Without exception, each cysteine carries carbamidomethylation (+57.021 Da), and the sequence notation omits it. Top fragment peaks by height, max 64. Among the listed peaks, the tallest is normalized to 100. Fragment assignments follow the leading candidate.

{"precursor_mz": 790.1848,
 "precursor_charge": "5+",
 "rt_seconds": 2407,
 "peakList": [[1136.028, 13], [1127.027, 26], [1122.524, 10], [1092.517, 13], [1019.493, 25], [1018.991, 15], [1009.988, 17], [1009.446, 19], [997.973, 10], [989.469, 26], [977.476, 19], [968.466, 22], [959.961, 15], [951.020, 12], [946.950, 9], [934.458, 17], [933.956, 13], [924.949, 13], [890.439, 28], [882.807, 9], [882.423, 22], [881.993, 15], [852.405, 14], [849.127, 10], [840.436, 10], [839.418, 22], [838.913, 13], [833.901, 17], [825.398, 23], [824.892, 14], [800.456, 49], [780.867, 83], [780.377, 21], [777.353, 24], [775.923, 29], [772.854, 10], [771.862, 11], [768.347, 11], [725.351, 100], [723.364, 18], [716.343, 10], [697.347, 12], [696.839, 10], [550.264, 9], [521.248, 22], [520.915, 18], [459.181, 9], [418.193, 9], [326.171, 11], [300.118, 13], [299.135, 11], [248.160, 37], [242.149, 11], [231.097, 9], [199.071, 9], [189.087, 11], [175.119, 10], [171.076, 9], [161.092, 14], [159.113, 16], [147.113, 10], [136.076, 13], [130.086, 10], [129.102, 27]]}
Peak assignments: y13^2+ 725.351, y14-NH3^2+ 780.867, y2 248.160, b16^2+ 890.439, y1-H2O 129.102, b21-H2O^2+ 1127.027, y8 989.469, b19-H2O^2+ isotope 1019.493, b14^2+ 777.353, b15-H2O^2+ isotope 825.398, y16^2+ 882.423, b18-H2O^2+ 968.466, y15^2+ isotope 839.418, y14-H2O^2+ 780.377, b18^2+ 977.476, y6 723.364, b17^2+ isotope 934.458, b15^2+ 833.901, b19-H2O^2+ 1018.991, b15-H2O^2+ 824.892, a2 161.092, y7 852.405, y15^2+ 838.913, b17^2+ 933.956, b17-H2O^2+ 924.949, b20^2+ 1092.517, b21^2+ 1136.028, b3-NH3 300.118, y12^2+ isotope 697.347, b3-H2O 299.135, b14-H2O^2+ 768.347, b2 189.087, y1-NH3 130.086, y1 147.113, y13-H2O^2+ 716.343, y12^2+ 696.839, y17^2+ 946.950, b4 418.193, b2-H2O 171.076, int. TE 231.097
Ranking:
1) STQTAEDKEEPLHSIISSTESVQGSTSKHEFQAETK, probable
Chemical formula: C165H264N46O66; Organism: Homo sapiens; Observed mass: 3945.888 Da

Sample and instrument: The sample was prepared from Homo sapiens. Sample conditions: clinical group: histologically normal; time: fetal; material: testis; extract: basic reversed-phase peptide fractionation; method: basic reversed-phase fractionation, LTQ Orbitrap Elite; fraction: 19. Fragmentation: HCD.